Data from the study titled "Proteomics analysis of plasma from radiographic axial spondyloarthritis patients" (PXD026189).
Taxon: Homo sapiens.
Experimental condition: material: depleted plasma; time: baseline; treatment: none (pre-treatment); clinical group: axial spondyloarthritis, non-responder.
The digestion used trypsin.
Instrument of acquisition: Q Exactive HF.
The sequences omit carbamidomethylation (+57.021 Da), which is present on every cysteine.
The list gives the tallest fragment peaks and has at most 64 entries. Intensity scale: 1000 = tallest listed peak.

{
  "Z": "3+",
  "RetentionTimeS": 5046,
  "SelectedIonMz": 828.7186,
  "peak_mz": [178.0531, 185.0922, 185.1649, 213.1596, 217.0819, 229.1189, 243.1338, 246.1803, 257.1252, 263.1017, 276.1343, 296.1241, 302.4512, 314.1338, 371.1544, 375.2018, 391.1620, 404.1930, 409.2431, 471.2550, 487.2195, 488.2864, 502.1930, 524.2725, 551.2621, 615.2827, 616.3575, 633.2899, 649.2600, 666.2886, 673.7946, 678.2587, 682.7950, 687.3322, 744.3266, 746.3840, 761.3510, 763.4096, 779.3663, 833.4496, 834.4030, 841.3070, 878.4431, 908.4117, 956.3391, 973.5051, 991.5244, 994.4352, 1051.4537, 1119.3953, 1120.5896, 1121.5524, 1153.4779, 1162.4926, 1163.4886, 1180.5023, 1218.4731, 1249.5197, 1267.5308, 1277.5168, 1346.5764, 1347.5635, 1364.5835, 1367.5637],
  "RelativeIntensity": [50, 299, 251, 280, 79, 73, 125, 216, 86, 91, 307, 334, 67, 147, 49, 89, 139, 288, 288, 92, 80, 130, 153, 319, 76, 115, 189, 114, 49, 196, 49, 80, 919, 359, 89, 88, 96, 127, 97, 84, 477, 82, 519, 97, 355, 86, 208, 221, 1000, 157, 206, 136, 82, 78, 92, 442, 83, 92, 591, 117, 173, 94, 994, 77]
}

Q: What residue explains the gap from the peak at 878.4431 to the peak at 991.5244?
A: The residue matching the gap of 113.0813 is leucine or isoleucine (L/I), residue mass 113.0841.

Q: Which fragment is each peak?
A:
  185.0922 int. PS
  185.1649 a2
  213.1596 b2
  217.0819 int. SE
  229.1189 int. DL
  243.1338 int. LE
  246.1803 y2
  257.1252 int. QQ
  263.1017 int. FD
  276.1343 int. FQ
  296.1241 int. EPS-H2O
  314.1338 int. EPS
  371.1544 int. PSEG
  375.2018 int. VFQ
  391.1620 int. QFD
  404.1930 int. FQQ
  409.2431 y3
  471.2550 b4-NH3
  488.2864 b4
  524.2725 y4
  551.2621 int. FQQF
  673.7946 y11-H2O++
  678.2587 int. PSEGCF
  682.7950 y11++
  687.3322 y5
  746.3840 b6-NH3
  763.4096 b6
  834.4030 y6
  878.4431 b7
  973.5051 b8-H2O
  991.5244 b8
  994.4352 y7
  1051.4537 y8
  1162.4926 y9-H2O
  1163.4886 y9-H2O 13C
  1180.5023 y9
  1249.5197 y10-H2O
  1267.5308 y10
  1346.5764 y11-H2O
  1347.5635 y11-NH3
  1364.5835 y11

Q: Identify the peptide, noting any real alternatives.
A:
* LVFQQFDLEPSEGCFYDYVK [99%]

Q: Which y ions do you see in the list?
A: y2, y3, y4, y5, y6, y7, y8, y9, y10 and y11.